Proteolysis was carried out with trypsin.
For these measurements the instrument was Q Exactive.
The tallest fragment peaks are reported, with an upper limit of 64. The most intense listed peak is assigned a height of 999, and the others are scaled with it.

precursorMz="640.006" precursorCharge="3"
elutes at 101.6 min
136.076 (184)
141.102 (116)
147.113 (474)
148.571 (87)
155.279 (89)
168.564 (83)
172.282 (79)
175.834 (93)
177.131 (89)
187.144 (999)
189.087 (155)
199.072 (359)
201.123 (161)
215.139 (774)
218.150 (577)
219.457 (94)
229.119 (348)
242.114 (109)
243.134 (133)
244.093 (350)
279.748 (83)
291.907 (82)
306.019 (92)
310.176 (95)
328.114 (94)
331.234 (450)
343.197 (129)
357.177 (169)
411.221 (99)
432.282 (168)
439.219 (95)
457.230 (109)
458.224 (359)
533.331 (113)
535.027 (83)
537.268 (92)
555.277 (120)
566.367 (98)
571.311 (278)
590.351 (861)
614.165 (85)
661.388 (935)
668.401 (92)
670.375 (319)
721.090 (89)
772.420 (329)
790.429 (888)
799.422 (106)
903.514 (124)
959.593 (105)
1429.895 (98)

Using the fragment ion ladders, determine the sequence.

The neutral mass calculated from the precursor m/z 640.006 and charge 3+ is 1916.996 Da.

Series: y; read from: C-terminus; start: water plus a proton (19.018):
y1 147.113: +128.095 = K
y2 218.150: +71.037 = A
y3 331.234: +113.084 = L/I
y4 432.282: +101.048 = T
y5 533.331: +101.049 = T
y6 590.351: +57.020 = G
y7 661.388: +71.037 = A
y8 790.429: +129.041 = E
y9 903.514: +113.085 = L/I
Last y ion to MH+: 1014.49 = a gap (residues unknown)

b series, reading in from the N-terminus, initial value a proton (1.007):
b2 215.139: +214.132 = possibly L/I + T
b3 343.197: +128.058 = Q
b4 458.224: +115.027 = D
b5 571.311: +113.087 = L/I
b6 670.375: +99.064 = V
b7 799.422: +129.047 = E

Given the precursor mass, the b ion at 799.422 and the y ion at 903.514 break bonds that are 216.07 apart: possibly D + T, or E + S

From these steps alone: {214.132}QDLVE{216.07}LEAGTTLAK. Each L may be isoleucine.

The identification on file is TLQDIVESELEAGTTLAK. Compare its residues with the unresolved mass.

214.132: TL, 214.132 by calculation
216.07: SE, 216.075 by calculation
The peptide's calculated mass is 1916.994 Da.

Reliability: firm
What each peak is: 147.113 [y1]; 218.150 [y2]; 331.234 [y3]; 432.282 [y4]; 533.331 [y5]; 590.351 [y6]; 661.388 [y7]; 790.429 [y8]; 903.514 [y9]; 215.139 [b2]; 343.197 [b3]; 458.224 [b4]; 571.311 [b5]; 670.375 [b6]; 799.422 [b7]; 201.123 [y2-NH3]; 772.420 [y8-H2O]; 187.144 [a2]; 229.119 [int(DI)]; 243.134 [int(EL)]; 244.093 [int(QD)]; 357.177 [int(LQD)]; 457.230 [int(DIVE)]